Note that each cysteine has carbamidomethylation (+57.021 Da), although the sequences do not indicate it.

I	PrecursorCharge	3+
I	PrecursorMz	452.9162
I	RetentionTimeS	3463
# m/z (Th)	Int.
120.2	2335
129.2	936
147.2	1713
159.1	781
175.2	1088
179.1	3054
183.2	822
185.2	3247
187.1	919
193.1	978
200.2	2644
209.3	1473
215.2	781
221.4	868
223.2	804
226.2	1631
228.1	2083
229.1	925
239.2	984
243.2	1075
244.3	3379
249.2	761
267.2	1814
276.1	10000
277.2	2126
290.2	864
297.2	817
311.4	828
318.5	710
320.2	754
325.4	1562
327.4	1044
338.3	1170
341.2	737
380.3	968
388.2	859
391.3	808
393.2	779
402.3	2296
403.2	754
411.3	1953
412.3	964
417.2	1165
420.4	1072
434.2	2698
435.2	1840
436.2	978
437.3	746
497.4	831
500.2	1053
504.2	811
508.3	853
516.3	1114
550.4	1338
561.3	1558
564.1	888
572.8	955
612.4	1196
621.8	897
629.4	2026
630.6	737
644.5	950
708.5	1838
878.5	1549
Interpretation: VIEHAVFGM(+15.99)LPK
Chance of being right: 0.99
Other possibilities: nothing close
Mods: oxidation on M9
Calculated mass: 1355.7271 Da
Error: -0.3 ppm
Intensity explained: 41%
From protein: Large ribosomal subunit protein uL13 (rplM, Q9RXY1)
Measured neutral mass: 1355.727 Da
Fragment annotation: 147.2: y1, 244.3: y2, 179.1: y3++, 561.3: y5, 708.5: y6, 878.5: y8, 508.3: y9++, 572.8: y10++, 629.4: y11++, 550.4: b5, 276.1: b5++, 325.4: b6++, 129.2: y1-H2O, 226.2: y2-H2O, 185.2: a2, 120.2: immonium F

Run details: The sample was prepared from Deinococcus radiodurans R1 = ATCC 13939 = DSM 20539. The enzyme used for digestion was trypsin. Spectra were acquired by HCD fragmentation. Fragment m/z values are accurate only to about 0.5.